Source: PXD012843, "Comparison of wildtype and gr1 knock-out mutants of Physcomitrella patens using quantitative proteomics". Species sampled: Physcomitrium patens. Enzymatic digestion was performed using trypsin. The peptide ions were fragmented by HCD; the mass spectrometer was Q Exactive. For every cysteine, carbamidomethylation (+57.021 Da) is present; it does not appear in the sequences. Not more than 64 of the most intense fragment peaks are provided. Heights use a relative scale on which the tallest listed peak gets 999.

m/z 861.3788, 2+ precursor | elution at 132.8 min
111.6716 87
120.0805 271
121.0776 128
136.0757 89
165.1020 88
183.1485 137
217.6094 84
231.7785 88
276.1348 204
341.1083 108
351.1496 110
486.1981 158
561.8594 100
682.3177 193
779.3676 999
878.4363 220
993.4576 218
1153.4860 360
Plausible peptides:
* EDNPLCDVPGYESAR | 90%
Explained intensity: 64% | Backbone bonds with an ion: 5 of 14 | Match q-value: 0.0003 | Protein match: protein-synthesizing GTPase (LOC112284873, A9TD58) | Protein's organism: Physcomitrium patens | Observed mass: 1720.743 Da | Stretches of unproven order: E1-L5, G10-R15
Fragment assignments:
779.3676 y7
1153.4860 y10
878.4363 y8
993.4576 y9
682.3177 y6
486.1981 int(PLCD)
341.1083 b3-H2O
136.0757 Y immonium